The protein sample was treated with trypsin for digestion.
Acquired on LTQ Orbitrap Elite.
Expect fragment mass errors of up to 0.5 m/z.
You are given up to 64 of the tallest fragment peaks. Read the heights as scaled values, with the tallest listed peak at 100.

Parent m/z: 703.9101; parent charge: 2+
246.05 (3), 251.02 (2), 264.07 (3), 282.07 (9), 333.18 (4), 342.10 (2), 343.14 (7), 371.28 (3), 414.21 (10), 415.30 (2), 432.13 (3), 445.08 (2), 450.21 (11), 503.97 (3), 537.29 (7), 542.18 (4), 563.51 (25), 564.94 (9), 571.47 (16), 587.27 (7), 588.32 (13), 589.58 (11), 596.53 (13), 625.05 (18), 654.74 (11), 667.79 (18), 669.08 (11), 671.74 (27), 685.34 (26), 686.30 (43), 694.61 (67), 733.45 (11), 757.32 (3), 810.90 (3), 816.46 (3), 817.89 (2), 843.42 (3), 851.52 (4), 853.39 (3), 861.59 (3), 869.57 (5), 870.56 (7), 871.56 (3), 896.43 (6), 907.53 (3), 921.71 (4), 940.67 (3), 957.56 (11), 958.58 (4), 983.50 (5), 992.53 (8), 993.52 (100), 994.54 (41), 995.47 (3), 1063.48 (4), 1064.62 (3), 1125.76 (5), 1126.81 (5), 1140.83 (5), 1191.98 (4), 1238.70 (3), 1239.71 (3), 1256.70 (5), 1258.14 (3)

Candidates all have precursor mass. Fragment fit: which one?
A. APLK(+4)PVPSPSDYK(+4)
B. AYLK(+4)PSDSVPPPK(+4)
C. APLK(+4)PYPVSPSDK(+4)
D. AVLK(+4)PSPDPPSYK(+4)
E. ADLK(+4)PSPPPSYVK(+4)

Option C, APLK(+4)PYPVSPSDK(+4). Matched b and y ions per candidate: 8 for A, 4 for B, 14 for C, 2 for D and 6 for E.

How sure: 99%
What each peak is: 264.07 b3-H2O; 282.07 b3; 414.21 b4; 415.30 b4 iso1; 450.21 y4; 537.29 y5; 563.51 y10++; 571.47 b11++; 694.61 precursor-H2O++; 733.45 y7; 870.56 b8; 871.56 b8 iso1; 896.43 y8; 957.56 b9; 958.58 b9 iso1; 993.52 y9; 994.54 y9 iso1; 1125.76 y10; 1239.71 b12-NH3; 1256.70 b12